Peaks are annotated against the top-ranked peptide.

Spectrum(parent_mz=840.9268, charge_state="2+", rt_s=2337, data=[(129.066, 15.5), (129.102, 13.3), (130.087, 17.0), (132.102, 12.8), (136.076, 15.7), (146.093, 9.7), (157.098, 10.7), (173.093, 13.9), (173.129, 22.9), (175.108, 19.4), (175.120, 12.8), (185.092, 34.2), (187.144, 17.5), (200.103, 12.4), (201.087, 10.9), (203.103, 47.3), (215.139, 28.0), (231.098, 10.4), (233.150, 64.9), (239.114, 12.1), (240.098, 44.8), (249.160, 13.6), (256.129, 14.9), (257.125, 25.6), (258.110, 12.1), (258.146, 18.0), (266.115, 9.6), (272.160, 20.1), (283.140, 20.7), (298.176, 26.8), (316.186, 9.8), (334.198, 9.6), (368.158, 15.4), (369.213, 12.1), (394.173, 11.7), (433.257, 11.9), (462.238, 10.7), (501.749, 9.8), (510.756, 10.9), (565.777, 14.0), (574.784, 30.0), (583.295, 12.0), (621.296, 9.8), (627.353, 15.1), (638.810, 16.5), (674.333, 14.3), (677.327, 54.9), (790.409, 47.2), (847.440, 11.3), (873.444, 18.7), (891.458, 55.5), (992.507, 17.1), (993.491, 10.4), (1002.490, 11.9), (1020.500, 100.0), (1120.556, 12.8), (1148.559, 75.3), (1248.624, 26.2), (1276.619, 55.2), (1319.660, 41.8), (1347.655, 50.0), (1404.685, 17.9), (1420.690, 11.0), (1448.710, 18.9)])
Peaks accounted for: 132.102 -> y1 +L; 233.150 -> y2 +T; 334.198 -> y3 +T; 1404.685 -> y12; 433.257 -> b3 +LYR; 677.327 -> b5 +ED; 790.409 -> b6 +L; 891.458 -> b7 +T; 1020.500 -> b8 +E; 510.756 -> b8^2+; 1148.559 -> b9 +Q; 574.784 -> b9^2+; 1276.619 -> b10 +Q; 638.810 -> b10^2+; 1347.655 -> b11 +A; 674.333 -> b11^2+; 1448.710 -> b12 +T; 215.139 -> y2-H2O; 316.186 -> y3-H2O; 873.444 -> b7-H2O; 1002.490 -> b8-H2O; 501.749 -> b8-H2O^2+; 565.777 -> b9-H2O^2+; 249.160 -> a2; 992.507 -> a8; 1248.624 -> a10; 1319.660 -> a11; 173.093 -> internal AT; 175.108 -> internal TT-CO; 185.092 -> internal TT-H2O; 200.103 -> internal QA; 203.103 -> internal TT; 231.098 -> internal TE; 240.098 -> internal EQ-H2O; 257.125 -> internal QQ; 258.110 -> internal EQ; 136.076 -> imm. Y
Top hit: LYREDLTEQQATTL, probability 99%
Molecular formula: C72H117N19O27; Matched intensity: 74%; Cleavages seen: 11 of 13; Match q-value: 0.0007; Precursor neutral mass: 1679.839 Da; Stretches of unproven order: L1-Y2, E4-D5

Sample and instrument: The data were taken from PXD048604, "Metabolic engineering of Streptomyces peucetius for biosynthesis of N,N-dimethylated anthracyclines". The material is from Streptomyces peucetius subsp. caesius. The protease here was trypsin. Tandem mass spectra were obtained on Q Exactive HF by means of HCD fragmentation.